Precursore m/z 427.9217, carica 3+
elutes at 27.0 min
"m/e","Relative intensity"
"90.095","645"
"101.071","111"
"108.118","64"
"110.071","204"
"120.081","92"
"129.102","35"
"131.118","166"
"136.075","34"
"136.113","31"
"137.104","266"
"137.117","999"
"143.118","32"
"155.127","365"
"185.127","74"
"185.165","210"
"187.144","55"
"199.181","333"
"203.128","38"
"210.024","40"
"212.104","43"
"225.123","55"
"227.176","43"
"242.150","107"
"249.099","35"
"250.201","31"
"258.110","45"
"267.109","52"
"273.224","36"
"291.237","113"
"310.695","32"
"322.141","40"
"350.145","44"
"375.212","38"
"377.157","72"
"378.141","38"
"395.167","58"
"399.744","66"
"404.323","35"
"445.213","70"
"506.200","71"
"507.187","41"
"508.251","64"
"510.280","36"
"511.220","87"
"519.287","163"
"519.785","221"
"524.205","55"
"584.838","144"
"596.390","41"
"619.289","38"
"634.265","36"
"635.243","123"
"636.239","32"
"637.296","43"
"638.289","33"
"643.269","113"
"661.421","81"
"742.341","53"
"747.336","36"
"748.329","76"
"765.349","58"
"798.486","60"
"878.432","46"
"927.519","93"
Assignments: 137.117 is y1-H2O; 155.127 is y1; 199.181 is a2; 519.785 is y8-NH3^2; 110.071 is immonium H; 519.287 is y8-H2O^2; 584.838 is y9^2; 291.237 is y2; 101.071 is immonium Q; 927.519 is y7; 661.421 is y5; 377.157 is int. QEH-H2O; 399.744 is y6^2; 508.251 is int. LQEH; 798.486 is y6; 395.167 is int. QEH; 878.432 is b7; 227.176 is b2; 273.224 is y2-H2O; 404.323 is y3
Likeliest peptide: ILQEHEQIK(+8)K(+8)
P(correct): 99%
Next best: -
Elemental formula: C44[13C]12H96N12[15N]4O17
Monoisotopic mass: 1280.7423 Da
Mass error: +0.7 ppm
Matched intensity: 49%
Backbone bonds with an ion: 8 of 9
Protein: Eukaryotic translation initiation factor 3 subunit A (EIF3A, Q14152)
Species: Homo sapiens

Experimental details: The specimen is from Homo sapiens. Recorded for this sample: strain: HEK293; material: cells; extract: streptavidin pulldown; silac mix: light naive cells vs heavy SBP-tagged eIF4A1-expressing cells. Digest: trypsin. Recorded on Q Exactive.